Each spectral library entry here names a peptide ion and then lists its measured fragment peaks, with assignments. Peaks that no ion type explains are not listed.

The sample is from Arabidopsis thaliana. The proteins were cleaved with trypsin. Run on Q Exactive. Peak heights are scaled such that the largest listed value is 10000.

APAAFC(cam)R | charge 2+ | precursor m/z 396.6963
[
• 120.082;175 imm(F)
• 133.044;159 imm(C(cam))
• 141.103;4424 a2
• 158.093;162 y1-NH3
• 169.098;2798 b2
• 175.120;1187 y1
• 240.135;1083 b3
• 318.123;833 y2-NH3
• 335.153;453 y2
• 361.177;2478 y6^2+
• 465.195;459 y3-NH3
• 482.218;1414 y3
• 553.256;4912 y4
• 607.276;149 y5-NH3
• 624.295;10000 y5
• 721.343;1204 y6
]
P(correct): 99%